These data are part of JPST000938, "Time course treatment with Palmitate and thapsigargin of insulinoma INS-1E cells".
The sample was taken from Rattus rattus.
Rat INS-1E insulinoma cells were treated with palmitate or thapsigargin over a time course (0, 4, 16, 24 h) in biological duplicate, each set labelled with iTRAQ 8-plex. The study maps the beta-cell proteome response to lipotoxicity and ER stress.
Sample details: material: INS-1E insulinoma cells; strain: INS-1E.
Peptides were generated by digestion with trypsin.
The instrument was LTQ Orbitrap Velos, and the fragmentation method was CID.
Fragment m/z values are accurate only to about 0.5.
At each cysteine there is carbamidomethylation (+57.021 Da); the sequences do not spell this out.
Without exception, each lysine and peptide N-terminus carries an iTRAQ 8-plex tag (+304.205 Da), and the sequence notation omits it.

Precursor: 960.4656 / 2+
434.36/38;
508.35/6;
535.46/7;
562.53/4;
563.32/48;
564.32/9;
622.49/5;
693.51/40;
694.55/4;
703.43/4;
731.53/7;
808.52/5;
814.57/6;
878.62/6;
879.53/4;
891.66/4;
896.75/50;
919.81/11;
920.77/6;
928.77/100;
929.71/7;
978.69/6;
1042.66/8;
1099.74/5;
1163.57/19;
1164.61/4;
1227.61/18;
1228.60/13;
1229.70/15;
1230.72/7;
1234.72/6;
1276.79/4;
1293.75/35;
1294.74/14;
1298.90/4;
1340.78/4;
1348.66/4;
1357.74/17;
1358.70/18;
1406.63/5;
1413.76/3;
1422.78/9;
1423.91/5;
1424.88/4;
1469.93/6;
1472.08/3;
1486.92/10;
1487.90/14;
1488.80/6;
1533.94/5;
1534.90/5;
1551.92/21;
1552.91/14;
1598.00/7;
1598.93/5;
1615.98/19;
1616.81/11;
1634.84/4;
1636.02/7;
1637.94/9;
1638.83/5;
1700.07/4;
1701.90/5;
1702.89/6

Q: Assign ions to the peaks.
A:
  508.35 y2
  622.49 y3
  693.51 y4
  808.52 y5
  1042.66 y7
  1357.74 y10
  1486.92 y11
  434.36 b1
  563.32 b2
  731.53 b4
  878.62 b5
  1227.61 b8
  1340.78 y10-17
  535.46 a2
  703.43 a4
  564.32 b2 M+1
  694.55 y4 M+1
  879.53 b5 M+1
  1228.60 b8 M+1

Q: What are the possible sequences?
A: EEPAM[+15.9949]SM[+15.9949]DANGK [very high, 99%]

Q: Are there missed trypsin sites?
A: Missed cleavages: none.

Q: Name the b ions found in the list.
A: b1, b2, b4, b5 and b8.

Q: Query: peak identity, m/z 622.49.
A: The identity of the m/z 622.49 peak is y3: the last 3 residues (NGK), charge 1+.